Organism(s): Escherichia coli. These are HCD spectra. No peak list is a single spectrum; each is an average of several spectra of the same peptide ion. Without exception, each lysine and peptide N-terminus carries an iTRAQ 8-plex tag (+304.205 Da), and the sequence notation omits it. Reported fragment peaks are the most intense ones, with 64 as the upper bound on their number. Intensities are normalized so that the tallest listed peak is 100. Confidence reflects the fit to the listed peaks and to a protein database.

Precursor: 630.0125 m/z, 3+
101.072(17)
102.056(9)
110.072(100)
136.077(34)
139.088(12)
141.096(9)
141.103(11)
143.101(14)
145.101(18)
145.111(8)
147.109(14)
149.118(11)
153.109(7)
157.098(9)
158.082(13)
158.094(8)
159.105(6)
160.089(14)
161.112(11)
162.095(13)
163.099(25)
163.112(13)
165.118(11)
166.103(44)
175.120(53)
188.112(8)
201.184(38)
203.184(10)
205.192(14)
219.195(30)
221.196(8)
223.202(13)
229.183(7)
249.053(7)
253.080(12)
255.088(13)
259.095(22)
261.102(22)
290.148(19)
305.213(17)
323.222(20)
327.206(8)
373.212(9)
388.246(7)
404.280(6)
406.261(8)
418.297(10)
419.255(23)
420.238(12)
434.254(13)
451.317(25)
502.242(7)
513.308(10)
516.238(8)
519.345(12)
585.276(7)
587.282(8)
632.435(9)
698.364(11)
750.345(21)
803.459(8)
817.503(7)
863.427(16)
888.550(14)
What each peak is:
101.072 immonium Q
102.056 immonium E
110.072 immonium H
136.077 immonium Y
158.094 y1-NH3
175.120 y1
290.148 y2
305.213 whole tag
406.261 b1
513.308 b7++
516.238 y4
519.345 b2
587.282 y5
632.435 b3
750.345 y6
817.503 b5
863.427 y7
888.550 b6
Candidate: TLLQGAHLYAPEDR 0.99
Molecular formula: C77[13C]7H134N23[15N]O25
Calculated mass: 1887.0157 Da
Bonds covered: 11 of 13
Order not fixed by the main ion series: Q4-G5, P11-E12